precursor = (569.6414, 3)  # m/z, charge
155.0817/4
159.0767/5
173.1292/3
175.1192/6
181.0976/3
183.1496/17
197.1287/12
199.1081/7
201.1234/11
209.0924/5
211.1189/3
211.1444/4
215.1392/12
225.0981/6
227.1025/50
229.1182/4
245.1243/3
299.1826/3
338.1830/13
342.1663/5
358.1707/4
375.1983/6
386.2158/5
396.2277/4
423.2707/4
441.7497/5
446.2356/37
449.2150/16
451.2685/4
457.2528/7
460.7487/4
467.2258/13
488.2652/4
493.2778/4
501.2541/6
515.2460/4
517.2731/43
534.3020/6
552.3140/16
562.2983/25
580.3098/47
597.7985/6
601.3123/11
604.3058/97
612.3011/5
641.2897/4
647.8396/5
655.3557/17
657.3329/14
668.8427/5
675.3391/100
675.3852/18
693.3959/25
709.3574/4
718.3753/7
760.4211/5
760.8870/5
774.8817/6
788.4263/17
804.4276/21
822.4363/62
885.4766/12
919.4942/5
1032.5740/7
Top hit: EISHLIEPLASAARAE (high)
Modified residues: none
Theoretical neutral mass: 1705.8999 Da
Matched intensity: 82%
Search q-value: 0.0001
Protein: Talin-1 (Tln1, P26039)
Position in protein: 1708-1723
Protein's organism: Mus musculus
Fragment annotation:
- 159.0767: AS internal
- 173.1292: IS-28 internal
- 183.1496: PL-28 internal
- 199.1081: EP-28 internal
- 201.1234: IS internal
- 209.0924: EP-18 internal
- 211.1444: PL internal
- 215.1392: a2
- 225.0981: SH internal
- 227.1025: EP internal
- 299.1826: AAR internal
- 338.1830: ISH internal
- 358.1707: y3-17
- 375.1983: y3
- 386.2158: SAAR internal
- 446.2356: y4
- 449.2150: b4-18
- 451.2685: ISHL internal
- 467.2258: b4
- 493.2778: HLIE internal
- 517.2731: y5
- 552.3140: b10(2+)
- 562.2983: b5-18
- 580.3098: b5
- 604.3058: y6
- 657.3329: y7-18
- 675.3391: y7
- 675.3852: b6-18
- 693.3959: b6
- 788.4263: y8
- 804.4276: b7-18
- 822.4363: b7
- 885.4766: y9
- 919.4942: b8
- 1032.5740: b9

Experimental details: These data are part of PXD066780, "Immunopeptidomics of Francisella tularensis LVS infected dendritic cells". The experiment did not involve protease digestion of the sample. Measurements were performed with Q Exactive as the instrument.